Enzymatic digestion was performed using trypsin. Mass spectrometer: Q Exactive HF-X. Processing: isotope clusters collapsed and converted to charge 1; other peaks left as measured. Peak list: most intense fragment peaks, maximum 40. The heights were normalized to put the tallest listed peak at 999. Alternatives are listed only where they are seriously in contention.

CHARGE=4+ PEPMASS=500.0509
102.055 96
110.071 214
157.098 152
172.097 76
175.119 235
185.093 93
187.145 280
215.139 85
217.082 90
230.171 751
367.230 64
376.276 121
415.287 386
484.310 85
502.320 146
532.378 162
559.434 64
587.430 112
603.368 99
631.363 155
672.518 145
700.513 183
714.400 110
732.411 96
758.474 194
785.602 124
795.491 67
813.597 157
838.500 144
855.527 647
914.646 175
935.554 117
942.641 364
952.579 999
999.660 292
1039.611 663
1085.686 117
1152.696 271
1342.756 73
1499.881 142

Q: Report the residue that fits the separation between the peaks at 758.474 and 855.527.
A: That is a gap of 97.053, so it matches proline (P) (residue mass 97.053).

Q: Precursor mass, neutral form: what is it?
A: Computed: 1996.174 Da. Method: (m/z − 1.00728) × 4.

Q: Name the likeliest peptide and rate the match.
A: GK[TMT6plex]SETILSPPPEK[TMT6plex]R (prob. 99%)

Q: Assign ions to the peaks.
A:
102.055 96 imm(E)
110.071 214 ?
157.098 152 int(SP-CO)
172.097 76 ?
175.119 235 y1+
185.093 93 int(SP)
187.145 280 int(TI-CO)
215.139 85 int(TI)
217.082 90 int(SE)
230.171 751 intact tag
367.230 64 ?
376.276 121 ?
415.287 386 b2+
484.310 85 b3-H2O+
502.320 146 b3+
532.378 162 y2+
559.434 64 ?
587.430 112 ?
603.368 99 a4+
631.363 155 b4+
672.518 145 ?
700.513 183 ?
714.400 110 b5-H2O+
732.411 96 b5+
758.474 194 y4+
785.602 124 ?
795.491 67 ?
813.597 157 ?
838.500 144 y5-NH3+
855.527 647 y5+
914.646 175 ?
935.554 117 y6-NH3+
942.641 364 ?
952.579 999 y6+
999.660 292 ?
1039.611 663 y7+
1085.686 117 ?
1152.696 271 y8+
1342.756 73 ?
1499.881 142 ?

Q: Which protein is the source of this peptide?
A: Core histone macro-H2A.2 (MACROH2A2, Q9P0M6), residues 122 to 135.

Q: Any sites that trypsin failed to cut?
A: Count: 2. Location: after K2 and K13.

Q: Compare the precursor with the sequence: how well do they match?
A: Theory gives m/z 500.0503; the error is then +1.1 ppm.